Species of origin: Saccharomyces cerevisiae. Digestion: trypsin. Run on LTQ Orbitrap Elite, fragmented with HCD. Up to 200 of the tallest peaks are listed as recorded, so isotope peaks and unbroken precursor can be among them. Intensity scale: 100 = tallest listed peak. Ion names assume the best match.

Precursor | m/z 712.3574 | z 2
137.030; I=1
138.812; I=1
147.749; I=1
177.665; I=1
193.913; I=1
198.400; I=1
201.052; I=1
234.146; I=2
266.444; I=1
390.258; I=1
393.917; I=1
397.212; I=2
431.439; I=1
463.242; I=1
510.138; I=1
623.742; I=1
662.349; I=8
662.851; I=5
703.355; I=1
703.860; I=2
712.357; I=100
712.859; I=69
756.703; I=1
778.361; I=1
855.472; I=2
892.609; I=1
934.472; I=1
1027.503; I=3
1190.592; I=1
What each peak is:
234.146  y2
397.212  y3
703.355  p-H2O 2+
703.860  p-NH3 2+
855.472  b6
1027.503  b8
1190.592  b9
Ranked matches:
1) LREEVK[Succinyl]GDYSK (0.90)
Modifications: succinylation on K6
Theoretical neutral mass: 1422.6991 Da
Error: +0.8 ppm
Bonds covered: 3 of 10
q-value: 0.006
Taxon: Saccharomyces cerevisiae
Observed mass: 1422.700 Da
Order taken from the database: L1-K6, G7-D8, S10-K11